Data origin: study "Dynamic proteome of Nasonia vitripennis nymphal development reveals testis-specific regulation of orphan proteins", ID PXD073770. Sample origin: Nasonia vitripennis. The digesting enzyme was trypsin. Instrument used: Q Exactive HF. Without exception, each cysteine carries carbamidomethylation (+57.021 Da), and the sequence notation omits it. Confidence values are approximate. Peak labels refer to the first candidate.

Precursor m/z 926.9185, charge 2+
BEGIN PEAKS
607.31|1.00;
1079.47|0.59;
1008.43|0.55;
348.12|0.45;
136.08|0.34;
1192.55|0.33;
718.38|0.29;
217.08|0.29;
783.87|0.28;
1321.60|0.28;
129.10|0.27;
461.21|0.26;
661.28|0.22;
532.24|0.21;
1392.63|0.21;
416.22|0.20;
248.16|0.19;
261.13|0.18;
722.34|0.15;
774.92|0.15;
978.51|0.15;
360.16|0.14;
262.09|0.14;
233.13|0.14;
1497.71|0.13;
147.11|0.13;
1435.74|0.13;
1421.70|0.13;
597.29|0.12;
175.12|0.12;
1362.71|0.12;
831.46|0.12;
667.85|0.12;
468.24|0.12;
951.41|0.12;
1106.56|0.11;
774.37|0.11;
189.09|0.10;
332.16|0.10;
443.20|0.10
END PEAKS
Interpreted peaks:
ion	m/z
y_1	147.11
y_2	248.16
y_5	607.31
y_6	722.34
y_8	951.41
y_9	1008.43
y_10	1079.47
y_11	1192.55
y_12	1321.60
y_13	1392.63
b_3	348.12
b_4	461.21
b_5	532.24
b_6	661.28
b_7	774.37
y_1-H2O	129.10
b_4-H2O	443.20
b_5-CH4SO	468.24
b_6-CH4SO	597.29
internal-DT-CO	189.09
internal-DT	217.08
internal-M(ox)L-CO	233.13
internal-M(ox)L	261.13
internal-M(ox)LA	332.16
internal-DPF	360.16
Proposed peptide: AEM(ox)LAELAGNDDPFDTK - secure
Monoisotopic mass: 1851.8197 Da
Intensity explained: 71%
Bond coverage: 11 of 16
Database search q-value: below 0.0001
Measured neutral mass: 1851.822 Da
Stretches of unproven order: A1-M3, N10-D11, P13-D15